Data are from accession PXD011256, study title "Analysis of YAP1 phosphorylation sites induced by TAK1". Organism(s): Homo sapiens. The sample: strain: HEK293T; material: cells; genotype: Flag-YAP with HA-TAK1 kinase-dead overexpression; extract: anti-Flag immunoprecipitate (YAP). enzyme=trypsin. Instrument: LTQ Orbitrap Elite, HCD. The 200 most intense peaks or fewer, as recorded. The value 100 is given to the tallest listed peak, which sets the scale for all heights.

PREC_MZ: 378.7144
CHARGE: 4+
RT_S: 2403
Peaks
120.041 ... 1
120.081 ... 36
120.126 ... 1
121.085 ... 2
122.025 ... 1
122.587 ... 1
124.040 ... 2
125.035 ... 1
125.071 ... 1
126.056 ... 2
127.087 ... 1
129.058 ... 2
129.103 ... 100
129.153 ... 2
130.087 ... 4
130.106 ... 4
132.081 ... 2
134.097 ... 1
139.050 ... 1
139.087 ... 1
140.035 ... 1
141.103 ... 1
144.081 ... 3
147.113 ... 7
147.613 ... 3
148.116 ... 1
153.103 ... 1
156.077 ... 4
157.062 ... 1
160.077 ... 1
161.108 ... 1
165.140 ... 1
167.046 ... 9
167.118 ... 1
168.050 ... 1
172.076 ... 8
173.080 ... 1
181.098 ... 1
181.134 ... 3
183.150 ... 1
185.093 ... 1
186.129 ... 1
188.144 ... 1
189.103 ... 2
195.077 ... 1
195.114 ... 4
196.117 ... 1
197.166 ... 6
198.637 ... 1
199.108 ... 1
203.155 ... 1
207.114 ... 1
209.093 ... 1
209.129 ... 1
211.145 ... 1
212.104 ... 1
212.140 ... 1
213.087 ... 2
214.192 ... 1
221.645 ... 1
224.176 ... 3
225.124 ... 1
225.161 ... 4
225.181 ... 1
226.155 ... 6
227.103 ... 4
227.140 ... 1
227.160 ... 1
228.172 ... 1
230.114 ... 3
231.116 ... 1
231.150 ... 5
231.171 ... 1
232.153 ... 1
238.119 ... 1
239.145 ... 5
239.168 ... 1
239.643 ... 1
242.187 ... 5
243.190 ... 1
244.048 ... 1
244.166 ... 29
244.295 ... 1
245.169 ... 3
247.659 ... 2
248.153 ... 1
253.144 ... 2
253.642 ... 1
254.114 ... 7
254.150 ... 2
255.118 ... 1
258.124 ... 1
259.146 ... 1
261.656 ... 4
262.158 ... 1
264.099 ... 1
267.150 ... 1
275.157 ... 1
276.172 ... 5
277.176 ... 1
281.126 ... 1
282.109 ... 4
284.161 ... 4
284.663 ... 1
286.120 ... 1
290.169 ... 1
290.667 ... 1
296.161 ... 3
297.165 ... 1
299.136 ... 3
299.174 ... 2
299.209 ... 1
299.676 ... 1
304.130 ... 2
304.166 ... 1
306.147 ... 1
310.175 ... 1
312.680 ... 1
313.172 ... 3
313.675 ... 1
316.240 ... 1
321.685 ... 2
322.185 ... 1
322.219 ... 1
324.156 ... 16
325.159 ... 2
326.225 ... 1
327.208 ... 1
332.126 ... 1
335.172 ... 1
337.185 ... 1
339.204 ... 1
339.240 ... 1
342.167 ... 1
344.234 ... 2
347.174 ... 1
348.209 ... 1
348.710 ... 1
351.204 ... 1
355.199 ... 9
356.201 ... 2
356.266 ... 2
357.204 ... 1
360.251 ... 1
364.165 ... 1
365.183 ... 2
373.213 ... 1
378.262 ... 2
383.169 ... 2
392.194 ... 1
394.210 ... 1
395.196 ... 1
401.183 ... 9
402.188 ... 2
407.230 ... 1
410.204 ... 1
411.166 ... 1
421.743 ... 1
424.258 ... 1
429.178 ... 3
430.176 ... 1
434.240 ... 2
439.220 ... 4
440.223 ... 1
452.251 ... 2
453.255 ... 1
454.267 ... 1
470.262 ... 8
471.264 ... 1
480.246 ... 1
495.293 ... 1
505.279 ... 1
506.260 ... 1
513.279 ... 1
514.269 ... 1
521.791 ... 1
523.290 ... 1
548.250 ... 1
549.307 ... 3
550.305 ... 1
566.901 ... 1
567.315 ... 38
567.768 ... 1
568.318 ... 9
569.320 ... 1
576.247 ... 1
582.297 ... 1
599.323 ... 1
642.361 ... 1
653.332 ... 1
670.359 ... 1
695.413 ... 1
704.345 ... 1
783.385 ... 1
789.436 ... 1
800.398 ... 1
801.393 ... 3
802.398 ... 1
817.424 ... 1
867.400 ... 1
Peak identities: 129.103 y1-H2O; 567.315 y5; 120.081 imm. F; 244.166 y2; 324.156 int(PPE); 568.318 y5 iso1; 355.199 y3-H2O; 470.262 y4; 147.113 y1; 226.155 y2-H2O; 242.187 b2; 130.087 y1-NH3; 130.106 y1-H2O iso1; 282.109 int(PD(-18.01)S); 284.161 y5++; 225.161 b2-NH3; 224.176 b2-H2O; 549.307 y5-H2O; 245.169 y2 iso1; 429.178 int(PD(-18.01)SF); 121.085 imm. F iso1; 325.159 int(PPE) iso1; 452.251 y4-H2O; 253.144 b5-H2O++; 356.201 y3-H2O iso1; 576.247 int(PD(-18.01)SFF); 339.240 b3; 284.663 y5++ iso1; 569.320 y5 iso2; 523.290 b5; 695.413 y6; 348.209 y6++; 704.345 int(PD(-18.01)SFFK); 306.147 int(PPE-H2O); 471.264 y4 iso1; 495.293 a5; 550.305 y5-H2O iso1; 373.213 y3; 642.361 a6; 227.140 y2-NH3; 817.424 b7; 214.192 a2; 148.116 y1 iso1; 264.099 int(PD(-18.01)S-H2O); 800.398 b7-NH3; 395.196 int(LPD(-18.01)S); 243.190 b2 iso1; 453.255 y4-H2O iso1; 348.710 y6++ iso1; 227.160 y2-H2O iso1; 339.204 y6-H2O++; 789.436 a7; 332.126 int(D(-18.01)SF); 670.359 b6; 225.181 b2-H2O iso1; 275.157 y5-H2O++; 122.587 y2++; 506.260 b5-NH3; 653.332 b6-NH3; 505.279 b5-H2O; 521.791 b9++; 421.743 y7++; 357.204 y3-H2O iso2; 513.279 b9-NH3++
Leading candidate: KLPD(-18.01)SFFKPPEPK - weak or KLPDS(-18.01)FFKPPEPK - very weak
Species: Homo sapiens
Neutral mass: 1510.828 Da